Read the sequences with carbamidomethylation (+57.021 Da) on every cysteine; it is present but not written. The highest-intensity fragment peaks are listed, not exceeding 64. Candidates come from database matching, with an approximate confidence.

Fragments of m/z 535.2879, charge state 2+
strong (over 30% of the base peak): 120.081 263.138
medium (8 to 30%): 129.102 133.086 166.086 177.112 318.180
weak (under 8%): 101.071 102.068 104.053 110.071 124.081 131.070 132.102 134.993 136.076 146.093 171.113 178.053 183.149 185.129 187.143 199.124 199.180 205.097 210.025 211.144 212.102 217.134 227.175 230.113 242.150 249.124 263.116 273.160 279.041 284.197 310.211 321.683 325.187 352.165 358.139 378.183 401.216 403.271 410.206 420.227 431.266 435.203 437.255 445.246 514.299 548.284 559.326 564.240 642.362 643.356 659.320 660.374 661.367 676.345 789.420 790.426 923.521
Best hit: FGLLQTFPF
Assignment confidence: 0.99
Other contenders: nothing close
PTMs: none | Chemical formula: C55H76N10O12 | Theoretical neutral mass: 1068.5644 Da | Share of listed intensity explained: 60% | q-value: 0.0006 | Source protein: Protein TEX261 (TEX261, Q6UWH6) | Observed mass: 1068.561 Da | Residues whose order the peaks leave open: F1-G2
Peak assignments: 263.138 y2, 120.081 imm. F, 318.180 b3, 166.086 y1, 205.097 b2, 242.150 int(LQ), 642.362 b6-H2O, 230.113 int(QT), 431.266 b4, 284.197 int(GLL), 212.102 int(QT-H2O), 410.206 y3, 559.326 b5, 227.175 int(LL), 101.071 imm. Q, 199.180 int(LL-CO), 403.271 a4, 249.124 int(TF), 171.113 int(GL), 660.374 b6, 789.420 b7-H2O

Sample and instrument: The biological source of the sample is Homo sapiens. Digested with chymotrypsin. Mass spectrometer: Q Exactive Plus. Fragmentation method: HCD.